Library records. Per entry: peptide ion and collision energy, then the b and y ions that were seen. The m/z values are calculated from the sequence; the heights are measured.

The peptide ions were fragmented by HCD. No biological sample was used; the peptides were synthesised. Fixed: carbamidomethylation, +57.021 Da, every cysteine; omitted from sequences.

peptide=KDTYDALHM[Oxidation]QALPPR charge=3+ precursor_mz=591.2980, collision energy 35
175.119 43 (y1); 244.129 15 (b2); 272.172 9 (y2); 345.177 5 (b3)
369.224 100 (y3); 414.723 2 (y7^2+); 472.727 17 (b8^2+); 482.309 27 (y4)
483.253 17 (y8^2+); 539.795 3 (y9^2+); 546.245 8 (b9^2+); 553.346 29 (y5)
575.313 6 (y10^2+); 610.274 7 (b10^2+); 623.267 5 (b5); 632.827 6 (y11^2+)
645.793 7 (b11^2+); 681.404 43 (y6); 694.304 7 (b6); 714.359 6 (y12^2+)
764.882 11 (y13^2+); 807.388 21 (b7); 822.396 13 (y14^2+); 828.440 13 (y7)
944.447 4 (b8); 965.499 8 (y8); 1078.583 3 (y9)

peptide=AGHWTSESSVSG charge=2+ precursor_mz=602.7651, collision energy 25
163.071 100 (y2); 262.140 10 (y3); 266.125 6 (b3); 349.172 2 (y4)
385.167 5 (b7^2+); 428.683 5 (b8^2+); 436.204 3 (y5); 452.204 6 (b4)
472.199 28 (b9^2+); 521.733 18 (b10^2+); 553.252 8 (b5); 565.246 55 (y6)
640.284 5 (b6); 652.278 1 (y7); 769.326 18 (b7); 856.358 22 (b8)
943.390 62 (b9); 1042.459 38 (b10)

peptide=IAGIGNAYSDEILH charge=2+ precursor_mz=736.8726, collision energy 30
156.077 53 (y1); 185.128 42 (b2); 242.150 100 (b3); 269.161 32 (y2)
355.234 8 (b4); 382.245 9 (y3); 511.287 9 (y4); 597.336 5 (b7)
616.301 3 (y11^2+); 626.314 11 (y5); 644.812 4 (y12^2+); 680.331 4 (y13^2+)
713.346 43 (y6); 876.410 59 (y7); 947.447 27 (y8); 1061.490 16 (y9)
1091.500 3 (b11); 1118.511 74 (y10); 1231.595 3 (y11); 1288.617 14 (y12)

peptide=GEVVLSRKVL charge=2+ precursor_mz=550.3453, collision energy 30
132.102 3 (y1); 187.071 68 (b2); 231.170 13 (y2); 286.140 95 (b3)
358.245 9 (y6^2+); 359.265 3 (y3); 385.208 32 (b4); 407.779 42 (y7^2+)
435.264 4 (b8^2+); 457.313 61 (y8^2+); 484.798 85 (b9^2+); 498.292 8 (b5)
515.366 8 (y4); 521.835 8 (y9^2+); 602.398 54 (y5); 715.482 100 (y6)
741.425 6 (b7); 814.551 76 (y7); 869.520 25 (b8); 913.619 23 (y8)

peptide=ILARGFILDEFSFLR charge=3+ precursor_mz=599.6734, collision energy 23
175.119 11 (y1); 227.175 18 (b2); 261.655 2 (y4^2+); 288.203 12 (y2)
329.705 6 (b6^2+); 335.190 15 (y5^2+); 386.247 23 (b7^2+); 399.711 4 (y6^2+)
435.271 29 (y3); 442.789 16 (b8^2+); 454.314 3 (b4); 457.224 10 (y7^2+)
500.303 48 (b9^2+); 513.766 20 (y8^2+); 522.303 100 (y4); 564.824 41 (b10^2+)
570.308 2 (y9^2+); 638.358 9 (b11^2+); 658.404 32 (b6); 669.372 88 (y5)
681.874 6 (b12^2+); 755.409 1 (b13^2+); 771.488 100 (b7); 785.922 44 (y13^2+)
798.414 37 (y6); 842.464 14 (y14^2+); 884.572 29 (b8); 913.441 71 (y7)
999.599 15 (b9); 1026.526 15 (y8); 1128.641 23 (b10)

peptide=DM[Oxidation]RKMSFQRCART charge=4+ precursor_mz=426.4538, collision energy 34
120.066 9 (y1); 254.121 1 (y4^2+); 274.136 4 (b4^2+); 276.167 3 (y2)
332.171 4 (y5^2+); 339.657 3 (b5^2+); 347.204 5 (y3); 386.183 3 (y9^3+)
396.201 22 (y6^2+); 428.882 1 (y10^3+); 469.735 29 (y7^2+); 480.915 12 (y11^3+)
507.234 7 (y4); 513.251 100 (y8^2+); 529.927 4 (y12^3+); 547.266 3 (b4)
578.771 23 (y9^2+); 642.819 2 (y10^2+)

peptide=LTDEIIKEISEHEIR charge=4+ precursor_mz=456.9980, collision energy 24
215.139 5 (b2); 277.656 2 (y4^2+); 288.203 3 (y2); 385.693 1 (y6^2+)
417.246 2 (y3); 442.235 2 (y7^2+); 456.261 2 (y11^3+); 459.209 2 (b4)
499.275 6 (y12^3+); 506.757 3 (y8^2+); 537.618 38 (y13^3+); 554.305 2 (y4)
570.804 7 (y9^2+); 571.300 100 (y14^3+); 572.293 8 (b5); 627.346 9 (y10^2+)
683.888 5 (y11^2+); 748.409 6 (y12^2+); 770.379 2 (y6); 805.923 1 (y13^2+)

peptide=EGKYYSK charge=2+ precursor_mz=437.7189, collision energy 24
147.113 100 (y1); 187.071 4 (b2); 234.145 76 (y2); 315.166 6 (b3)
344.687 19 (y5^2+); 373.198 74 (y6^2+); 397.208 58 (y3); 478.230 11 (b4)
560.271 100 (y4); 641.293 11 (b5); 688.366 8 (y5); 728.325 35 (b6)
745.388 16 (y6)

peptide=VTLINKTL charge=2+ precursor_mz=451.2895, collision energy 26
132.102 15 (y1); 201.123 69 (b2); 233.150 8 (y2); 294.689 1 (y5^2+)
314.207 6 (b3); 351.231 16 (y6^2+); 361.245 13 (y3); 401.755 8 (y7^2+)
427.292 3 (b4); 475.287 49 (y4); 588.372 66 (y5); 669.429 4 (b6)
701.456 100 (y6); 770.477 10 (b7); 802.503 45 (y7)

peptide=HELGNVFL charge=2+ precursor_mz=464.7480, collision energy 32
132.102 28 (y1); 219.111 78 (b4^2+); 267.109 29 (b2); 276.132 2 (b5^2+)
279.170 29 (y2); 380.193 9 (b3); 437.214 8 (b4); 551.257 100 (b5)
650.326 99 (b6); 797.394 8 (b7)

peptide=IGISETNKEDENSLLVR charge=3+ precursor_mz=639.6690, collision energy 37
171.113 62 (b2); 175.119 70 (y1); 274.187 27 (y2); 284.197 7 (b3)
371.229 4 (b4); 387.271 44 (y3); 500.271 2 (b5); 500.355 27 (y4)
587.388 38 (y5); 601.822 29 (y10^2+); 658.844 13 (y11^2+); 701.430 56 (y6)
709.368 23 (y12^2+); 773.889 10 (y13^2+); 817.405 48 (y14^2+); 822.410 1 (b15^2+)
830.473 66 (y7); 873.947 4 (y15^2+); 902.458 30 (y16^2+); 945.500 89 (y8)
1074.543 100 (y9); 1202.638 28 (y10); 1216.569 2 (b11); 1316.680 19 (y11)
1417.728 12 (y12); 1546.771 2 (y13); 1633.803 3 (y14)

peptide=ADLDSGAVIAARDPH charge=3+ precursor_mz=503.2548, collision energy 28
156.077 17 (y1); 187.071 29 (b2); 253.130 100 (y2); 300.155 7 (b3)
368.156 1 (y3); 390.212 2 (y7^2+); 415.182 6 (b4); 439.746 4 (y8^2+)
475.264 2 (y9^2+); 502.214 2 (b5); 503.775 15 (y10^2+); 524.258 3 (y4)
547.291 35 (y11^2+); 559.236 1 (b6); 595.295 8 (y5); 604.805 44 (y12^2+)
661.347 33 (y13^2+); 666.332 22 (y6); 718.860 11 (y14^2+); 729.341 1 (b8)
779.416 20 (y7); 878.484 7 (y8); 1006.543 1 (y10)

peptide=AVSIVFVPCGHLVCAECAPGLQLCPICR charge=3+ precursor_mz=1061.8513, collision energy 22
171.113 4 (b2); 175.119 3 (y1); 258.145 4 (b3); 335.150 5 (y2)
371.229 13 (b4); 470.297 12 (b5); 545.286 25 (y4); 607.313 67 (y10^2+)
617.366 13 (b6); 642.831 12 (y11^2+); 705.317 17 (y5); 716.434 19 (b7)
722.846 4 (y12^2+); 818.401 11 (y6); 870.434 4 (b16^2+); 946.460 15 (y7)
950.449 2 (b17^2+); 985.968 18 (b18^2+); 1034.494 4 (b19^2+); 1059.544 2 (y8)
1063.005 3 (b20^2+); 1116.565 5 (y9); 1119.547 6 (b21^2+); 1183.576 6 (b22^2+)
1213.618 56 (y10); 1234.560 100 (y21^2+); 1240.118 8 (b23^2+); 1284.094 20 (y22^2+)
1320.134 6 (b24^2+); 1357.628 48 (y23^2+); 1379.750 6 (b13); 1407.162 25 (y24^2+)
1444.686 6 (y12); 1507.220 5 (y26^2+); 1970.928 11 (b18)

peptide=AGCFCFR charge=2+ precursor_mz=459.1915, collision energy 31
129.066 13 (b2); 175.119 25 (y1); 289.096 13 (b3); 315.147 2 (y4^2+)
322.187 18 (y2); 395.162 11 (y5^2+); 482.218 53 (y3); 629.286 100 (y4)
789.317 28 (y5); 846.339 26 (y6)